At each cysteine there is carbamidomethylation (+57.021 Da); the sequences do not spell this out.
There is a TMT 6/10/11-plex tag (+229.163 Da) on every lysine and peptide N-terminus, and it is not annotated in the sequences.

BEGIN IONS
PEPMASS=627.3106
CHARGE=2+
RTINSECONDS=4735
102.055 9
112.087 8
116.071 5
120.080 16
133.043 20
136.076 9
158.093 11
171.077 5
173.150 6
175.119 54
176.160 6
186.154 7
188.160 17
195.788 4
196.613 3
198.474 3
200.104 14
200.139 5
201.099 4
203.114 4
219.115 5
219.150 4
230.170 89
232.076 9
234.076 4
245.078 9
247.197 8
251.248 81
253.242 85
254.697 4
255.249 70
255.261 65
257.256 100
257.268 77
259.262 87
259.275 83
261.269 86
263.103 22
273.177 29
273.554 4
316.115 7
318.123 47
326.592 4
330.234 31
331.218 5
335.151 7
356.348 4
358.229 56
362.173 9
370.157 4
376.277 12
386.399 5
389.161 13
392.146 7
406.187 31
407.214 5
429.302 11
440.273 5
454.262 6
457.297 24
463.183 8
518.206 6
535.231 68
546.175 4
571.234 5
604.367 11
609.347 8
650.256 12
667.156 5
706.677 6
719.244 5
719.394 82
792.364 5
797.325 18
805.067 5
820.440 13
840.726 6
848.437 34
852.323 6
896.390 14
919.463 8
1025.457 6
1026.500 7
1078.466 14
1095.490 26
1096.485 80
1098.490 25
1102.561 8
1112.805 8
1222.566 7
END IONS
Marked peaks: y(1)+ (175.119), y(2)+ (335.151), y(3)+ (406.187), y(4)+ (535.231), y(5)+ (650.256), y(6)+ (797.325), y(7)+ (896.390), b(1)+ (358.229), b(2)+ (457.297), b(3)+ (604.367), b(4)+ (719.394), b(5)+ (848.437), y(1)-NH3+ (158.093), y(2)-NH3+ (318.123), y(3)-NH3+ (389.161), y(4)-NH3+ (518.206), b(2)-NH3+ (440.273), a(1)+ (330.234), a(2)+ (429.302), a(5)+ (820.440), DEA internal (316.115), VFD internal (362.173), FDE internal (392.146), FDEA internal (463.183), E immonium (102.055), R-NH3 immonium (112.087), F immonium (120.080), C(cam) immonium (133.043), whole tag (230.170)
Candidates:
  QVFDEACR, 0.99
Theoretical neutral mass: 1252.6073 Da
Explained intensity: 37%
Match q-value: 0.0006
Protein: Ras-related C3 botulinum toxin substrate 1 (MGAL_10B085325, A0A8B6FSE7)
Organism: Mytilus galloprovincialis
Observed mass: 1252.607 Da
Order not shown by the fragments: none

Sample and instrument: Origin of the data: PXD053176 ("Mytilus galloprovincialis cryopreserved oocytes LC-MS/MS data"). The sample originates from Mytilus galloprovincialis. Sample conditions: material: oocytes; multiplexed conditions: seawater control, DMSO 1.5 M, ethylene glycol 1.5 M, each cryoprotectant with flash freezing or monitored slow freezing; fraction: 2. Digestion of the proteins employed trypsin. The instrument used was LTQ Orbitrap Elite.